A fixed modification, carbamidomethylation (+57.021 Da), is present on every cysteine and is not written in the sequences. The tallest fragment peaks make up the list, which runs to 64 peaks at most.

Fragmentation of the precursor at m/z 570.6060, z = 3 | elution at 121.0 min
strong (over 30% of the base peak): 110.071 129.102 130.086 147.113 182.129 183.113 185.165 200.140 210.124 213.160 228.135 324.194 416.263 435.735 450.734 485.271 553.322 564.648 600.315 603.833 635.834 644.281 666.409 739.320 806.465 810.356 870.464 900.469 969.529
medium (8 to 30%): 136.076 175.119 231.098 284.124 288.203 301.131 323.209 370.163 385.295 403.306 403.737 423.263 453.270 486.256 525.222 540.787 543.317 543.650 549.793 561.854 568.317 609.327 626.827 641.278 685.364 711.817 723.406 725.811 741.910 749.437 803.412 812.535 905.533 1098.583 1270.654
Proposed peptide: HYAH(ox)VDAPGHADYIK, more likely than not, 70%; something unlisted, less likely, 30%
Neutral mass: 1708.796 Da
Peak assignments: 110.071 immonium H; 129.102 y1-H2O; 130.086 y1-NH3; 136.076 immonium Y; 147.113 y1; 284.124 DAP internal; 301.131 b2; 370.163 b6++; 423.263 y3; 450.734 y8++; 486.256 y9++; 525.222 b4; 609.327 y5; 644.281 b12++; 725.811 b13++; 739.320 b6; 803.412 y7; 810.356 b7; 900.469 y8

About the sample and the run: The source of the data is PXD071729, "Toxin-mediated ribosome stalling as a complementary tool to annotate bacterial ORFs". Sample source (organism): Mycobacterium tuberculosis H37Rv. The peptides come from proteins digested with trypsin. Spectra were acquired on Orbitrap Eclipse.